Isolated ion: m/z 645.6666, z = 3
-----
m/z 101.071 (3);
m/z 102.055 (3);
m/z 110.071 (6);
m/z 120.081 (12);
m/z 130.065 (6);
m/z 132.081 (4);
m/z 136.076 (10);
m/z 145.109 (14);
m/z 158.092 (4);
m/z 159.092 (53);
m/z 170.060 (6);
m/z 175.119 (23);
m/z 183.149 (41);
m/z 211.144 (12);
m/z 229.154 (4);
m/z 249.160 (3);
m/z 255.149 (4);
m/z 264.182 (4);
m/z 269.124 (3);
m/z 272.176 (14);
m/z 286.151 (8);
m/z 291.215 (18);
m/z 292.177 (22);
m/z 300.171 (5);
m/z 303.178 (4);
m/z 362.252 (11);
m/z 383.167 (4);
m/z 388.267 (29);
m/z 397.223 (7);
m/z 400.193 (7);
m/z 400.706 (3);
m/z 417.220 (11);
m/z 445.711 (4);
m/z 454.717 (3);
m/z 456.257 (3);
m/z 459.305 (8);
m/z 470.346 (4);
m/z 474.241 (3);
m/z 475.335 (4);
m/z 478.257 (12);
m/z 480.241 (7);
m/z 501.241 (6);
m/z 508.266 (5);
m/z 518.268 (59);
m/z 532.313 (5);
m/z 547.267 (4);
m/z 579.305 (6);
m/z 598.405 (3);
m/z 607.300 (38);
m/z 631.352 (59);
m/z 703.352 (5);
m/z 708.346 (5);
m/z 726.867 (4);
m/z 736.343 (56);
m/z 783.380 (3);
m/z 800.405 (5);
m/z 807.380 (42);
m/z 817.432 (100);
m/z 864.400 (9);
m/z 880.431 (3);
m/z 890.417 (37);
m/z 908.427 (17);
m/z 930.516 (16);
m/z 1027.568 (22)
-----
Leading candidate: [iTRAQ4plex]-FWEEATPIWITNQR (99%)
Mods: an iTRAQ 4-plex tag on the N-terminus | Chemical formula: C88[13C]3H131N22[15N]O24 | Theoretical neutral mass: 1933.9808 Da | Explained intensity: 80% | Backbone bonds with an ion: 13 of 13 | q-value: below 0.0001 | Observed mass: 1933.978 Da
Matched peaks:
817.432,y(6)
518.268,y(4)
631.352,y(5)
736.343,b(4)
159.092,W immonium
807.380,b(5)
183.149,int PI-CO
607.300,b(3)
890.417,b(6)-H2O
175.119,y(1)
1027.568,y(8)
292.177,b(1)
908.427,b(6)
930.516,y(7)
272.176,int IW-CO
145.109,intact tag
478.257,b(2)
120.081,F immonium
211.144,int PI
417.220,y(3)
286.151,y(2)-NH3
397.223,int PIW
400.193,y(3)-NH3
501.241,y(4)-NH3
579.305,a(3)
800.405,y(6)-NH3
708.346,a(4)
300.171,int IW
303.178,y(2)
264.182,a(1)
158.092,y(1)-NH3
400.706,y(6)-NH3 2+
101.071,Q immonium
880.431,a(6)
102.055,E immonium

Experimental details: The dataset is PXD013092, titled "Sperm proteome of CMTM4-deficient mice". The sample under study is from Mus musculus. The sample: material: sperm; itraq mix: Cmtm4 knockout and wild type. Cleavage enzyme: trypsin. Mass spectrometer: Q Exactive.